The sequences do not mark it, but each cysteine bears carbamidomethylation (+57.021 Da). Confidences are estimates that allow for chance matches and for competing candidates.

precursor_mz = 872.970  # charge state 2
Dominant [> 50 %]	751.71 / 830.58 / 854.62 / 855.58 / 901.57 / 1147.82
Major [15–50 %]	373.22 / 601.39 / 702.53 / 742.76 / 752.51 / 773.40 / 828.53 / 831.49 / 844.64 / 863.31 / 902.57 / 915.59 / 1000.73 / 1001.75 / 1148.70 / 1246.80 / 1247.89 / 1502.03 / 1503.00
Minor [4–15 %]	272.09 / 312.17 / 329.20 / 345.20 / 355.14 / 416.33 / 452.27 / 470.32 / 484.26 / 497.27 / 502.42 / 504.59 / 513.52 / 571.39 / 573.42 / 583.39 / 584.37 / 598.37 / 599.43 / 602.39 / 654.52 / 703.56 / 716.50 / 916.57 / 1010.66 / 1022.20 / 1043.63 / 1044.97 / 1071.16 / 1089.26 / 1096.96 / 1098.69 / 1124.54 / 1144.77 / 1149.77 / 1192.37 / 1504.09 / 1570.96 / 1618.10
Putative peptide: KDPGTVFVAGATGQAGIR
How sure: secure
Could also be: none
Formula: C76H125N23O24
Calculated monoisotopic mass: 1743.9268 Da
Intensity explained: 63%
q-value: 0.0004
Measured neutral mass: 1743.925 Da
Order taken from the database: K1-D2, P3-T5, G13-Q14, G16-I17
Ion assignments:
ion	m/z
y3	345.20
y4	416.33
y6-18	583.39
b6	598.37
y6	601.39
y6 iso1	602.39
y7	702.53
y7 iso1	703.56
y16-18^2	742.76
y16^2	751.71
y8	773.40
y9	830.58
y9 iso1	831.49
b8	844.64
y10	901.57
y10 iso1	902.57
b9	915.59
b9 iso1	916.57
y11	1000.73
y11 iso1	1001.75
b11	1043.63
b12	1144.77
y12	1147.82
y12 iso1	1148.70
y13	1246.80
y13 iso1	1247.89
y16	1502.03
y16 iso1	1503.00
b17	1570.96

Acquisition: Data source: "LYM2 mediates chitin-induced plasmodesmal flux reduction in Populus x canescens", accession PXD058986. The sample originates from Populus tremula x Populus alba. Conditions of this sample: strain: INRA 717-1B4; material: leaf; extract: chitin bead affinity pull-down, SDS-PAGE gel slice in-gel tryptic digest. The peptides result from digestion with trypsin. MS used: LTQ Orbitrap Velos. Expect fragment mass errors of up to 0.5 m/z.